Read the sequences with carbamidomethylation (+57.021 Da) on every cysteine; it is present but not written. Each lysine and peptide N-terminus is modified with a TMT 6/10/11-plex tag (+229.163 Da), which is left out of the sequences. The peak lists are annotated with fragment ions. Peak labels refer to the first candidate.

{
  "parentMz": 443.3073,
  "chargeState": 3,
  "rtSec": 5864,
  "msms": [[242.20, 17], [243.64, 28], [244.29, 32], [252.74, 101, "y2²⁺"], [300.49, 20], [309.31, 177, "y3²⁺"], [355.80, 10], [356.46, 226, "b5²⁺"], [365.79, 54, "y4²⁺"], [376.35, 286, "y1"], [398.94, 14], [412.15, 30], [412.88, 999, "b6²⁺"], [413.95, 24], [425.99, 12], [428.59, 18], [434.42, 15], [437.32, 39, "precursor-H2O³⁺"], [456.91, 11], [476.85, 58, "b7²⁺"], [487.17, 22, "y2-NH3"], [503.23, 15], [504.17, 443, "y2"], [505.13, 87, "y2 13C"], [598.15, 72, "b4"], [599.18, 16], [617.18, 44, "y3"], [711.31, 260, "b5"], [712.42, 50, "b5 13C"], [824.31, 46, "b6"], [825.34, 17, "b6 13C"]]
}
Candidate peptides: {"VAVVLIQK": 0.99}
Calculated mass: 1326.9005 Da | Precursor error: -0.3 ppm | Protein match: Trafficking protein particle complex subunit 11 (Trappc11, B2RXC1) | Residues: 135-142 | Organism: Mus musculus | Neutral mass: 1326.900 Da

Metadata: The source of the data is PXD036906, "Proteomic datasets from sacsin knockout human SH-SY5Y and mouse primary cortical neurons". Species of origin: Mus musculus. Digestion was done with trypsin. Fragmentation technique: CID. Fragment masses are of low resolution, good to about 0.5 m/z.